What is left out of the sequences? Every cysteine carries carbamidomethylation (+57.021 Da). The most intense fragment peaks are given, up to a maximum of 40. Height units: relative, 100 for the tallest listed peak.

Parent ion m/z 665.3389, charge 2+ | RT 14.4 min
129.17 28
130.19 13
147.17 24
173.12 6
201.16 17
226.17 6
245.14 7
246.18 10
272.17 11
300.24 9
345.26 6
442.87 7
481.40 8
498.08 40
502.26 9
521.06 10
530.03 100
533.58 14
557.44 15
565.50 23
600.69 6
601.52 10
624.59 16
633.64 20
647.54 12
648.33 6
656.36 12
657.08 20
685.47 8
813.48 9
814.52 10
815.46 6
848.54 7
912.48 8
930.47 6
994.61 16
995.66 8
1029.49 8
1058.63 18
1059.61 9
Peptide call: EAAPM(+15.99)EKPDVVK (very high, 99%)
PTMs: oxidation on M5; Calculated mass: 1328.6646 Da; Matched intensity: 56%; Cleavages seen: 9 of 11; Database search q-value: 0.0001; Source protein: 40S ribosomal protein S15 (A0A913X1H4); Protein positions: 67-78; Taxon: Exaiptasia diaphana; Measured neutral mass: 1328.663 Da; Stretches of unproven order: E1-A2, P8-D9
Peak annotations:
y1-H2O+: 129.17
y1+: 147.17
a2+: 173.12
b2+: 201.16
y2+: 246.18
b3+: 272.17
y3+: 345.26
y8++: 481.40
y9-H2O++: 521.06
y9++: 530.03
y5+: 557.44
y10++: 565.50
prec-H2O++: 656.36
y6+: 685.47
y7+: 814.52
y7+ 13C: 815.46
y9+: 1058.63
y9+ 13C: 1059.61

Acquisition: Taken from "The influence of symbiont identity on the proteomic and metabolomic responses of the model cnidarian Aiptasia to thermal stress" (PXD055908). The sample derives from Exaiptasia diaphana. Recorded for this sample: material: host tissue fraction (symbionts removed). The digest was prepared with trypsin. Run on Orbitrap Fusion Lumos, fragmented with HCD. The fragment scans are low resolution (about ±0.5 m/z).